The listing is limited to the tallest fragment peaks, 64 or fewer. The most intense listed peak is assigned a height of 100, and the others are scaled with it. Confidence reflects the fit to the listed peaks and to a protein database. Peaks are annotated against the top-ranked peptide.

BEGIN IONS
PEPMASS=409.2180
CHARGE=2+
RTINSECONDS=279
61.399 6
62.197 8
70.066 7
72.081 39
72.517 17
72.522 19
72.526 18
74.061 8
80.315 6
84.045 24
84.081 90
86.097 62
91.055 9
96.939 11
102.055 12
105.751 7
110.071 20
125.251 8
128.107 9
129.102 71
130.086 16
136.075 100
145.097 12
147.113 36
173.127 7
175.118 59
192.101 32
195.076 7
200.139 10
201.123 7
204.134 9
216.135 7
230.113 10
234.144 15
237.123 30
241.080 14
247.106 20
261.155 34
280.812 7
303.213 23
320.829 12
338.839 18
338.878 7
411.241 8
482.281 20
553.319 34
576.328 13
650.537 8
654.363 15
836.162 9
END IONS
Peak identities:
mz,ion
136.075,imm(Y)
175.118,y1
72.081,imm(V)
553.319,y5
237.123,a2
482.281,y4
247.106,b2-H2O
110.071,imm(H)
654.363,y6
74.061,imm(T)
411.241,y3
Top hit: YTAAVHR
ID confidence: very high, 99%
Elemental formula: C36H56N12O10
Bonds covered: 5 of 6
Protein: Putative Peptidase U62, TldE-like (NITMOv2_4830, A0A0K2GJR6)
Organism: Nitrospira moscoviensis
Order not fixed by the main ion series: V5-H6

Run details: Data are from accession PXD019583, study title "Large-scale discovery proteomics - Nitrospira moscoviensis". Organism(s): Nitrospira moscoviensis. Experimental condition: run type: fraction series; strain: M-1; genome: NZ_CP011801.1; material: cells; medium: NOB mineral salts medium with nitrite; setting: membrane bioreactor, steady state; extract: soluble protein fraction, high pH reversed-phase fractionated; fraction: high pH fraction 8. Proteins were cut into peptides with trypsin. What were the spectra measured on? Q Exactive.